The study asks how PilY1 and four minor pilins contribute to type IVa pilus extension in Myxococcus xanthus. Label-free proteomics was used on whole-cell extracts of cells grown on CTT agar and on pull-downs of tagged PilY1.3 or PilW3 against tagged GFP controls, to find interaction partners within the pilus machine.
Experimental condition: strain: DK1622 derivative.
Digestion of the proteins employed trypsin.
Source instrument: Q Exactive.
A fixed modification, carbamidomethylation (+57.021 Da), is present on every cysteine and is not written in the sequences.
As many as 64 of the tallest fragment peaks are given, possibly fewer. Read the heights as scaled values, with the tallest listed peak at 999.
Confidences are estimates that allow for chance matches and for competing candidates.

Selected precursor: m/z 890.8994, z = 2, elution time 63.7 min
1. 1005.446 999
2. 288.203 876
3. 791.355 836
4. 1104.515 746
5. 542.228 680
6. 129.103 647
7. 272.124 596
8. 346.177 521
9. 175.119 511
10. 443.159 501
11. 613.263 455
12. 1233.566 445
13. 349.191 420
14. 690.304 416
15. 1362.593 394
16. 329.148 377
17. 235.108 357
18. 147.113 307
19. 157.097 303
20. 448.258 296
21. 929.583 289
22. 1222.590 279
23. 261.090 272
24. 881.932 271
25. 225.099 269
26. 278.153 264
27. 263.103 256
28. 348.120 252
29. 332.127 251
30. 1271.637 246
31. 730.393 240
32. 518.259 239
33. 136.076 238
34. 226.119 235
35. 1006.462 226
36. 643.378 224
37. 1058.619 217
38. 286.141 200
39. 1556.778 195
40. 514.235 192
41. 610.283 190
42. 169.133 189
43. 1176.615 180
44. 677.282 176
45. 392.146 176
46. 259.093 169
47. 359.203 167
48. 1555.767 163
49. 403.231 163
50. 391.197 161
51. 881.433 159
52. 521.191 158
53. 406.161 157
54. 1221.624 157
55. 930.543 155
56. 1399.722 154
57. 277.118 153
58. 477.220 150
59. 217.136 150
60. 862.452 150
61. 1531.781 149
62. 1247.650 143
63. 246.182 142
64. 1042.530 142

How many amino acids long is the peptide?
16 residues long.

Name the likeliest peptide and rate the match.
GVDFEEVDVTGDDDLR [99%]

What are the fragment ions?
y1 175.119
y2 288.203
y3 403.231
y4 518.259
y6 690.304
y7 791.355
y9 1005.446
y10 1104.515
y11 1233.566
y12 1362.593
b2 157.097
b3 272.124
b6 677.282
a2 129.103
int(DFE) 392.146
int(FEE) 406.161
int(DFEE) 521.191